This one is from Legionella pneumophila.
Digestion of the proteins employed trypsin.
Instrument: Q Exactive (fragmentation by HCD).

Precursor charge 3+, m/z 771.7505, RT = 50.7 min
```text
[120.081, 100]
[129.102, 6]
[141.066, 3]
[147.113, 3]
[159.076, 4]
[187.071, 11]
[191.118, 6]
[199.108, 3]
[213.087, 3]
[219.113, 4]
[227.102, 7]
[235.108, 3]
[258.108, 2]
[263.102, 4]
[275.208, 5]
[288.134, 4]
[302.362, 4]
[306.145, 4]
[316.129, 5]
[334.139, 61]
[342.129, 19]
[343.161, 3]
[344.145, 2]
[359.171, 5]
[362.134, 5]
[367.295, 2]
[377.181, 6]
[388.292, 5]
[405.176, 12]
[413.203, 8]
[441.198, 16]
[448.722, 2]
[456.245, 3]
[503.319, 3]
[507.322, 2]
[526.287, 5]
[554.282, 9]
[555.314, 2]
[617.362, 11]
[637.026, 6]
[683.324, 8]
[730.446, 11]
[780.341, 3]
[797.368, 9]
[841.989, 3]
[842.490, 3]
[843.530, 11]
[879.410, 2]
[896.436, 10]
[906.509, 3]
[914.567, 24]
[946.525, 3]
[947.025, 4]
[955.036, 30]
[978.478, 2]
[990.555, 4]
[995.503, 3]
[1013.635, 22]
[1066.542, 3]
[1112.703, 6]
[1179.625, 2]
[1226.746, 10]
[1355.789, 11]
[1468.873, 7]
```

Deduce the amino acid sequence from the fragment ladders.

Precursor: m/z 771.7505; charge: 3+; neutral mass: 2312.230 Da.

y series from the C-terminal end, starting value H2O + H+ (19.018):
y1 147.113: +128.095 = K
y2 275.208: +128.095 = K
y3 388.292: +113.084 = L/I
y4 503.319: +115.027 = D
y5 617.362: +114.043 = N
y6 730.446: +113.084 = L/I
y7 843.530: +113.084 = L/I
y8 914.567: +71.037 = A
y9 1013.635: +99.068 = V
y10 1112.703: +99.068 = V
y11 1226.746: +114.043 = N
y12 1355.789: +129.043 = E
y13 1468.873: +113.084 = L/I
Gap from the last y ion to MH+: 844.36 = a gap, left open

Take a proton (1.007) as the start and read the b series from the N-terminus:
b? 187.071: +186.064 = a gap that could be W, or A + D, or E + G
b? 334.139: +147.068 = F
b? 405.176: +71.037 = A

From b 405.176, y 1468.873 and the neutral mass: 440.20 = a gap, left open

Together the steps give <186.064>FA<440.20>LENVVALLNDLKK, with each open stretch written as its mass. L stands for leucine or isoleucine, which have the same mass.

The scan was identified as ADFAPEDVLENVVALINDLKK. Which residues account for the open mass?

186.064: AD, 186.064 by calculation
440.20: PEDV, 440.191 by calculation
Calculated mass 2312.226 Da; observed 2312.230 Da.

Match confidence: high, 99%
Fragment annotation: 147.113: y1, 275.208: y2, 388.292: y3, 503.319: y4, 617.362: y5, 730.446: y6, 843.530: y7, 914.567: y8, 1013.635: y9, 507.322: y9^2, 1112.703: y10, 1226.746: y11, 1355.789: y12, 1468.873: y13, 841.989: y15^2, 906.509: y16^2, 955.036: y17^2, 990.555: y18^2, 187.071: b2, 334.139: b3, 405.176: b4, 129.102: y1-H2O, 946.525: y17-NH3^2, 316.129: b3-H2O, 159.076: a2, 306.145: a3, 377.181: a4, 191.118: internal-FA-CO, 199.108: internal-PE-CO, 219.113: internal-FA, 227.102: internal-PE, 235.108: internal-DF-CO, 263.102: internal-DF, 342.129: internal-PED, 343.161: internal-ENV, 344.145: internal-EDV, 441.198: internal-PEDV, 456.245: internal-VLEN, 554.282: internal-PEDVL, 683.324: internal-PEDVLE, 120.081: imm(F), 842.490: y15^2 isotope, 947.025: y17-NH3^2 isotope